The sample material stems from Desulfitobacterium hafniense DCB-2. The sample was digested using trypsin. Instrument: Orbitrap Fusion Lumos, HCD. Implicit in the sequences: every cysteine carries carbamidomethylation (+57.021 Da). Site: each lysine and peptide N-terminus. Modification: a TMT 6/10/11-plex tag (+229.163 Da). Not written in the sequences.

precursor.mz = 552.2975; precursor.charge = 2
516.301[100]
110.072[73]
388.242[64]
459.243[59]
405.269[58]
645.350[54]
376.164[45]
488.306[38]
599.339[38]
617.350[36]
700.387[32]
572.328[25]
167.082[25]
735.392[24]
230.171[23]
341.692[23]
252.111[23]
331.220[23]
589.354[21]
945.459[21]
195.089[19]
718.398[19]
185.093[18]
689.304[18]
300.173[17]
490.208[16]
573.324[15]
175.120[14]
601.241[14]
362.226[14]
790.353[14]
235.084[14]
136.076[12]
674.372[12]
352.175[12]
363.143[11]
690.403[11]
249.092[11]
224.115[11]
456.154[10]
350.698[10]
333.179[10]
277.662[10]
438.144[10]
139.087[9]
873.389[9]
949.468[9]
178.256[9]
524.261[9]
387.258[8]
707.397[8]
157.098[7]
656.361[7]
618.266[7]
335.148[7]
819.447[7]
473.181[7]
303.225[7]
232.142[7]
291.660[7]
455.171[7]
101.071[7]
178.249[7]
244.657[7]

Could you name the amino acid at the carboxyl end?
Residue: arginine (R).

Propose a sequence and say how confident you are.
GGN[Deamidated]IYHGR
Certainty: very strong

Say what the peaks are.
110.072 is imm. H, 136.076 is imm. Y, 175.120 is y1, 230.171 is cleaved tag, 232.142 is y2, 352.175 is y3-NH3, 459.243 is b3, 572.328 is b4, 645.350 is y5, 707.397 is a5, 735.392 is b5

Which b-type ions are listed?
b3, b4 and b5.